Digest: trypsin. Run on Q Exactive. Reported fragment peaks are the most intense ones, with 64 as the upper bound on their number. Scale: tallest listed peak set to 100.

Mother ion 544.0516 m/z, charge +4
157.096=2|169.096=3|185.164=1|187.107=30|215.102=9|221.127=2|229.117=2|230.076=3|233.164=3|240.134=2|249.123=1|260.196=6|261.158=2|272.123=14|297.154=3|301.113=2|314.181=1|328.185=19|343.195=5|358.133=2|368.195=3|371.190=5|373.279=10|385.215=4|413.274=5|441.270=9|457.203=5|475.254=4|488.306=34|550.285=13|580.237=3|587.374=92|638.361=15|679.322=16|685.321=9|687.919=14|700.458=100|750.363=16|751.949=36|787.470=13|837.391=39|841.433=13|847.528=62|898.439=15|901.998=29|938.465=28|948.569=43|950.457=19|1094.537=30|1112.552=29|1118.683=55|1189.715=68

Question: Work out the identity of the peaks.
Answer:
internal VG 157.10
a2 187.11
b2 215.10
internal TF-28 221.13
internal DL 229.12
internal DN 230.08
internal FL-28 233.16
internal TF 249.12
y2 260.20
internal FL 261.16
b3 272.12
internal DNA 301.11
internal GAK(cam) 314.18
internal LVD 328.19
a4 343.20
internal DNAG 358.13
b4 371.19
y3 373.28
internal AGAK(cam) 385.22
internal LVDL 441.27
internal FLVD 475.25
y4 488.31
y5 587.37
y12(2+) 687.92
y6 700.46
y14(2+) 751.95
y15(2+) 787.47
y7 847.53
y17(2+) 902.00
y8 948.57
y10 1118.68
y11 1189.72

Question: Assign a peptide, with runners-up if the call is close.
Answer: DVGVDNAGAK(cam)AGLTFLVDLIK 85%

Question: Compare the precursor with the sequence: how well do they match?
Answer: We calculate m/z 544.0520, so the error is -0.8 ppm.

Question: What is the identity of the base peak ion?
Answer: The ion y6 gives the peak at m/z 700.458; it corresponds to the last 6 residues (LVDLIK), charge 1+.

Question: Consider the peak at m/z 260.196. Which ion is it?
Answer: The ion y2 accounts for m/z 260.196: the last 2 residues (IK), charge 1+.